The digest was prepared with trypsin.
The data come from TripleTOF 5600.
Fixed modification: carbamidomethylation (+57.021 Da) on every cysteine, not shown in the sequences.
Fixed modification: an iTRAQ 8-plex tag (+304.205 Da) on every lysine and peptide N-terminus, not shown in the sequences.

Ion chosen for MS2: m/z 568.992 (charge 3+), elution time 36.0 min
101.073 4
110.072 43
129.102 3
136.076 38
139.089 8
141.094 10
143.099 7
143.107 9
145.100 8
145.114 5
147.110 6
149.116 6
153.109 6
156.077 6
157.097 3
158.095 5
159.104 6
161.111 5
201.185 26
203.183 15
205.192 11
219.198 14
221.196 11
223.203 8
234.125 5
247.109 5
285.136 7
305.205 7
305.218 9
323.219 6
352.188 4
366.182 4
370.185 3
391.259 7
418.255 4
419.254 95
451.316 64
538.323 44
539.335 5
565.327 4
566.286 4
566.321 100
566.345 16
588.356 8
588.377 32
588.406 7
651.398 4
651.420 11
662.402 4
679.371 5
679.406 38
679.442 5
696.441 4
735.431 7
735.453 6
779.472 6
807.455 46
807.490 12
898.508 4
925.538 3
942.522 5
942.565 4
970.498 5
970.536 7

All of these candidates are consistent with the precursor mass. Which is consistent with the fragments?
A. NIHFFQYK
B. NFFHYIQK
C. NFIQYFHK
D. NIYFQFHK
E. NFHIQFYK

The answer is C, NFIQYFHK.

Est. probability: 0.99
What each peak is:
b2 566.321
b1 419.254
y1 451.316
b4 807.455
a2 538.323
imm H 110.072
b3 679.406
imm Y 136.076
y2 588.377
a3 651.420
b5 970.536
FH internal 285.136
a1 391.259
y3 735.453
a4 779.472
y4 898.508